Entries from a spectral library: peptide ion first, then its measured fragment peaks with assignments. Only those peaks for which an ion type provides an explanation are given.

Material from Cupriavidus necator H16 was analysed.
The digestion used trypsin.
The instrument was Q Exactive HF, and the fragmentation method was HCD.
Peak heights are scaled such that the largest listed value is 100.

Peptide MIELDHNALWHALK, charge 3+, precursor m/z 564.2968
<pre>
m/z 129.102 (I=10) y1-H2O
m/z 130.086 (I=6) y1-NH3
m/z 147.113 (I=12) y1
m/z 159.092 (I=4) imm. W
m/z 209.104 (I=4) int. HA
m/z 215.139 (I=7) int. IE-CO
m/z 217.137 (I=100) a2
m/z 242.187 (I=2) y2-H2O
m/z 243.134 (I=7) int. IE
m/z 245.132 (I=13) b2
m/z 252.109 (I=2) int. HN
m/z 253.093 (I=3) int. DH
m/z 260.197 (I=10) y2
m/z 322.187 (I=2) int. HAL
m/z 331.234 (I=11) y3
m/z 374.174 (I=3) b3
m/z 395.181 (I=2) int. WHA
m/z 468.293 (I=10) y4
m/z 495.220 (I=3) int. ELDH
m/z 508.266 (I=3) int. ALWH
m/z 545.303 (I=13) y9²⁺
m/z 602.815 (I=8) y10²⁺
m/z 650.354 (I=2) y11-H2O²⁺
m/z 654.372 (I=12) y5
m/z 659.357 (I=11) y11²⁺
m/z 714.873 (I=21) y12-H2O²⁺
m/z 723.878 (I=34) y12²⁺
m/z 767.458 (I=6) y6
m/z 771.914 (I=2) y13-NH3²⁺
m/z 780.420 (I=17) y13²⁺
m/z 838.493 (I=7) y7
m/z 924.423 (I=2) b8
m/z 952.538 (I=12) y8
m/z 1089.601 (I=3) y9
m/z 1204.621 (I=3) y10
</pre>
Confidence in the match: very high

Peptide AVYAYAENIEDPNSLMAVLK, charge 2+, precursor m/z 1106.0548
<pre>
m/z 171.113 (I=11) b2
m/z 201.087 (I=3) int. AE
m/z 207.113 (I=8) int. YA-CO
m/z 228.134 (I=3) int. NI
m/z 235.108 (I=20) int. YA
m/z 244.093 (I=5) int. EN
m/z 260.197 (I=21) y2
m/z 263.139 (I=3) int. VY
m/z 299.135 (I=3) int. PNS
m/z 306.145 (I=14) int. AYA
m/z 315.130 (I=5) int. AEN
m/z 334.176 (I=59) b3
m/z 339.166 (I=3) int. ENI-H2O
m/z 357.177 (I=4) int. ENI
m/z 359.265 (I=12) y3
m/z 364.150 (I=5) int. YAE
m/z 377.218 (I=12) a4
m/z 398.171 (I=13) int. YAY
m/z 405.213 (I=54) b4
m/z 412.218 (I=3) int. PNSL
m/z 428.214 (I=4) int. AENI
m/z 430.302 (I=18) y4
m/z 435.188 (I=6) int. AYAE
m/z 469.209 (I=20) int. YAYA
m/z 478.194 (I=5) int. YAEN
m/z 497.239 (I=3) int. VYAY
m/z 540.282 (I=11) a5
m/z 543.261 (I=3) int. PNSLM
m/z 561.343 (I=17) y5
m/z 568.276 (I=20) b5
m/z 611.319 (I=6) a6
m/z 614.295 (I=7) int. PNSLMA
m/z 639.314 (I=15) b6
m/z 674.427 (I=6) y6
m/z 761.458 (I=6) y7
m/z 768.356 (I=11) b7
m/z 865.374 (I=5) b8-NH3
m/z 882.398 (I=8) b8
m/z 972.555 (I=100) y9
m/z 978.459 (I=4) b9-NH3
m/z 995.485 (I=17) b9
m/z 1070.526 (I=5) y19²⁺
m/z 1087.583 (I=36) y10
m/z 1198.618 (I=7) y11-H2O
m/z 1216.625 (I=73) y11
m/z 1329.709 (I=23) y12
m/z 1426.731 (I=5) y13-NH3
m/z 1443.753 (I=32) y13
m/z 1554.786 (I=5) y14-H2O
m/z 1555.778 (I=7) y14-NH3
m/z 1572.794 (I=25) y14
m/z 1626.809 (I=5) y15-NH3
m/z 1643.832 (I=31) y15
m/z 1806.898 (I=14) y16
m/z 1877.939 (I=3) y17
</pre>
Confidence in the match: very high

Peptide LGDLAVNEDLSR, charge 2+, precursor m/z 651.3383
<pre>
m/z 143.118 (I=8) a2
m/z 157.134 (I=5) int. LA-CO
m/z 171.113 (I=16) b2
m/z 175.119 (I=6) y1
m/z 185.129 (I=11) int. LA
m/z 201.124 (I=10) int. LS
m/z 229.118 (I=8) int. DL
m/z 244.093 (I=2) int. NE
m/z 258.145 (I=3) a3
m/z 262.151 (I=6) y2
m/z 284.197 (I=4) int. LAV
m/z 286.140 (I=100) b3
m/z 300.155 (I=8) int. DLA
m/z 357.177 (I=29) int. GDLA
m/z 359.119 (I=2) int. NED
m/z 371.229 (I=20) a4
m/z 375.235 (I=17) y3
m/z 399.224 (I=6) b4
m/z 442.266 (I=10) a5
m/z 452.253 (I=3) b5-H2O
m/z 470.262 (I=14) b5
m/z 490.262 (I=13) y4
m/z 541.336 (I=3) a6
m/z 569.330 (I=4) b6
m/z 601.295 (I=1) y5-H2O
m/z 619.305 (I=14) y5
m/z 715.335 (I=1) y6-H2O
m/z 716.322 (I=5) y6-NH3
m/z 733.348 (I=78) y6
m/z 814.405 (I=2) y7-H2O
m/z 815.393 (I=3) y7-NH3
m/z 832.416 (I=91) y7
m/z 885.443 (I=2) y8-H2O
m/z 886.429 (I=3) y8-NH3
m/z 903.453 (I=93) y8
m/z 1016.538 (I=14) y9
m/z 1131.565 (I=10) y10
m/z 1188.586 (I=17) y11
</pre>
Confidence in the match: very high